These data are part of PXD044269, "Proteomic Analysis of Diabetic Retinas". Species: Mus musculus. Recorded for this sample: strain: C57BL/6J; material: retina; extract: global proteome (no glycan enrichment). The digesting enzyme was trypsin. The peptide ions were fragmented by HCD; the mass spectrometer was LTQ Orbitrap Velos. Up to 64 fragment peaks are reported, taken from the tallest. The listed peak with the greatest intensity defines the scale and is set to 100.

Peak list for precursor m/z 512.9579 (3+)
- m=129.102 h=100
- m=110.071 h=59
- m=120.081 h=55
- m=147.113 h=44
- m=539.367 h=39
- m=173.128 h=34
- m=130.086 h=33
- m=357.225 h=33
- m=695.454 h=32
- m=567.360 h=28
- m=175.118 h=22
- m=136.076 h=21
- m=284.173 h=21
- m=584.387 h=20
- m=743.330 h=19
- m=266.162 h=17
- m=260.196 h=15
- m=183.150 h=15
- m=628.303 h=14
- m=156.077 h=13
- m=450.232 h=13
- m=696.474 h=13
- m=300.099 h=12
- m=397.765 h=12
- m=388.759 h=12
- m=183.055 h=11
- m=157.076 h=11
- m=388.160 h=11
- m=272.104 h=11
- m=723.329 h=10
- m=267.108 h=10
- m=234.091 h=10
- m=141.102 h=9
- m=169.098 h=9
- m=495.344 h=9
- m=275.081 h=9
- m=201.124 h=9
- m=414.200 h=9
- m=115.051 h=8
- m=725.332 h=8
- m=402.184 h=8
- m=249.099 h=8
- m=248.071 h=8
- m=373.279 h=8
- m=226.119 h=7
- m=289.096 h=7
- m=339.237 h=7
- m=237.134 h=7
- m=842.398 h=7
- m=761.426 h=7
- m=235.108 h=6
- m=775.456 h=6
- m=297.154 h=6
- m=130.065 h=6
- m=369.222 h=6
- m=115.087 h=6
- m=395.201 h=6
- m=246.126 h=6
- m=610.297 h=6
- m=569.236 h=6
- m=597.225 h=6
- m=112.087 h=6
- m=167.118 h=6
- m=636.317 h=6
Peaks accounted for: 110.07 is immonium H | 112.09 is immonium R-NH3 | 129.10 is y1-H2O | 130.09 is y1-NH3 | 147.11 is y1 | 173.13 is a2 | 201.12 is b2 | 266.16 is y2-H2O | 284.17 is y2 | 339.24 is int(PIK) | 357.23 is b3 | 388.76 is b7-H2O 2+ | 395.20 is y3-H2O | 397.77 is b7 2+ | 539.37 is a5 | 567.36 is b5 | 610.30 is y5-H2O | 628.30 is y5 | 695.45 is b6 | 743.33 is y6 | 842.40 is y7
Candidate peptides:
1. SLRPIKVDSQEHK (prob. 90%)
Molecular formula: C66H113N21O21
Mass error: +6.4 ppm
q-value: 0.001
Protein: Beta-crystallin B2 (Crybb2, P62696)
Protein positions: 96-108
Protein's organism: Mus musculus
Observed mass: 1535.852 Da
Peptide ends: one end was not made by the enzyme